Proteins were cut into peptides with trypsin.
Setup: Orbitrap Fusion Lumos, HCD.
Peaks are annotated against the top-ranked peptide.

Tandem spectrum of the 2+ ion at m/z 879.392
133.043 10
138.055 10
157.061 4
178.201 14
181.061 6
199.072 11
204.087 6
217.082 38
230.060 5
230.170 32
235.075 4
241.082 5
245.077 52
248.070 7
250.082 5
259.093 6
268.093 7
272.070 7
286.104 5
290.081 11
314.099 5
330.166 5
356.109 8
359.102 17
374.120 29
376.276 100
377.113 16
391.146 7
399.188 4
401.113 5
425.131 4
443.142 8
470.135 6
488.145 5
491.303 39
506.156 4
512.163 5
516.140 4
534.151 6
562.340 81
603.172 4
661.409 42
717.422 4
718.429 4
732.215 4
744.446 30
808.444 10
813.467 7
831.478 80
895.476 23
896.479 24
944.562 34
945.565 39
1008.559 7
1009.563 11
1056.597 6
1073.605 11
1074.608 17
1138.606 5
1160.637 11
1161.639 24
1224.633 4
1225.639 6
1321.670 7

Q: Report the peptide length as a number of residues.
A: Residue count: 13.

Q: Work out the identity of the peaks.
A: 376.276 is y1, 491.303 is y2, 562.340 is y3, 661.409 is y4, 808.444 is y5, 895.476 is y6, 1008.559 is y7, 1224.633 is y9, 245.077 is b2, 374.120 is b3, 534.151 is b4, 744.446 is y5-CH4SO, 831.478 is y6-CH4SO, 944.562 is y7-CH4SO, 1073.605 is y8-CH4SO, 1160.637 is y9-CH4SO, 356.109 is b3-H2O, 516.140 is b4-H2O, 603.172 is b5-H2O, 732.215 is b6-H2O, 217.082 is a2, 506.156 is a4, 230.060 is internal-C(cam)S-H2O, 235.075 is internal-SM(ox), 241.082 is internal-EE-H2O, 248.070 is internal-C(cam)S, 259.093 is internal-EE, 272.070 is internal-EC(cam)-H2O, 290.081 is internal-EC(cam), 330.166 is internal-SEL, 359.102 is internal-EC(cam)S-H2O, 377.113 is internal-EC(cam)S, 133.043 is C(cam) immonium, 230.170 is cleaved tag, 896.479 is y6 13C, 945.565 is y7-CH4SO 13C

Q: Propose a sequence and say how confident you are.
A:
1. DEEC(cam)SELSM(ox)VADK(tmt) [secure, 99%]

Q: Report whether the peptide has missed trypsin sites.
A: No missed sites.

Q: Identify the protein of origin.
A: Major urinary protein 11 (Mup11, P04938), residues 80 to 92; the same sequence is also encoded elsewhere (other genes: 16).

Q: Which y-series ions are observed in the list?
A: y1, y2, y3, y4, y5, y6, y7 and y9.

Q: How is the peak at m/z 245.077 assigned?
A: m/z 245.077 is assigned as b2, that is, the first 2 residues (DE), charge 1+.